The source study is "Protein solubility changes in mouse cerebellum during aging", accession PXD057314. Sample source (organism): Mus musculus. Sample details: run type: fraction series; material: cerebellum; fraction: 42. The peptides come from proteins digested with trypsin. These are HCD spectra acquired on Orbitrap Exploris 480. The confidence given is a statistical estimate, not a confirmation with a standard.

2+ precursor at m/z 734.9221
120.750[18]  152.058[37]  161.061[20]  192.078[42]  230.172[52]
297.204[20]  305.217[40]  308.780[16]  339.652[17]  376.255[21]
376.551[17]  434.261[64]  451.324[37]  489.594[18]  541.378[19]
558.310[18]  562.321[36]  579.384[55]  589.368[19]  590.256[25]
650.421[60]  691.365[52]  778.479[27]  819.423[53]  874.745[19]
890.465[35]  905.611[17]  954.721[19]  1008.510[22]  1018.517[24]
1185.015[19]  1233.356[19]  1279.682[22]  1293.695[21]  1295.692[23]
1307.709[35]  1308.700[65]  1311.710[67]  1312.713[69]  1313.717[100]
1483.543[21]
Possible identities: {"(+304.21)-EQEQAQK(+304.21)": "99%"}
Mods: a TMTpro tag on the N-terminus and a TMTpro tag on K7
Formula: C50[13C]14H107N13[15N]4O21
Calculated mass: 1467.8179 Da
Precursor mass error: +8.0 ppm
Cleavages seen: 6 of 6
Taxon: Mus musculus
Precursor neutral mass: 1467.830 Da
Identified fragments:
305.217: cleaved tag
434.261: b1
451.324: y1
562.321: b2
579.384: y2
650.421: y3
691.365: b3
778.479: y4
819.423: b4
890.465: b5
1018.517: b6